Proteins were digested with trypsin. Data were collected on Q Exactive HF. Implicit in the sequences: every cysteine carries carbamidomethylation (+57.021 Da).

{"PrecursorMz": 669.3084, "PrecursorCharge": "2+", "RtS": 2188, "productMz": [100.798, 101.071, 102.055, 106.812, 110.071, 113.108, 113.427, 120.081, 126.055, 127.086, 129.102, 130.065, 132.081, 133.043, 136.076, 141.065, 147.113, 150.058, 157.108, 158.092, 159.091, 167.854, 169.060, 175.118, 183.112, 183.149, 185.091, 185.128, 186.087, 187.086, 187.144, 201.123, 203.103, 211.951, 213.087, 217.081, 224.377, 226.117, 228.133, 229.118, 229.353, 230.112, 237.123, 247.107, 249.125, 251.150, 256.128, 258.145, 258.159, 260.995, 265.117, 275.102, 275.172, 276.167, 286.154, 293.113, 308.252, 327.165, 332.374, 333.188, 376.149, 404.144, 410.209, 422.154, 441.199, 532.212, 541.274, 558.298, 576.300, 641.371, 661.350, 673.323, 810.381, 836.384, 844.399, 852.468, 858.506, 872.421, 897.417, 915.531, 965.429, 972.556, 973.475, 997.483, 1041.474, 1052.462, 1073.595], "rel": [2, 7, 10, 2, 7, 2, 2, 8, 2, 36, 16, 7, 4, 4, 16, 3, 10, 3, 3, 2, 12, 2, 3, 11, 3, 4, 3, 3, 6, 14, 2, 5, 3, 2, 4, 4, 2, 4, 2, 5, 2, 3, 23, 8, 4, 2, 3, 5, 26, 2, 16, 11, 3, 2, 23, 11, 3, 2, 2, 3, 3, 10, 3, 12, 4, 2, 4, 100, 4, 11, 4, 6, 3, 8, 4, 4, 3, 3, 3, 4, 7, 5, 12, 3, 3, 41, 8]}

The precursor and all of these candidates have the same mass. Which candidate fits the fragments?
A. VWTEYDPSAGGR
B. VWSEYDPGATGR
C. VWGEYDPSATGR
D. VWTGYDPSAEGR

Option B: VWSEYDPGATGR. Ion matches (b and y): 3 for A, 8 for B, 4 for C and 3 for D.

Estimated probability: 99%
Fragment ions: y1+ +R 175.118; y3+ +TG 333.188; y6+ +PGA 558.298; y7+ +D 673.323; y8+ +Y 836.384; y9+ +E 965.429; y10+ +S 1052.462; b2+ +VW 286.154; y1-H2O+ 157.108; y1-NH3+ 158.092; y6-NH3+ 541.274; a2+ 258.159; internal-PGA 226.117; internal-GAT 230.112; internal-PGAT 327.165; internal-YDP 376.149; imm. E 102.055; imm. Y 136.076; imm. W 159.091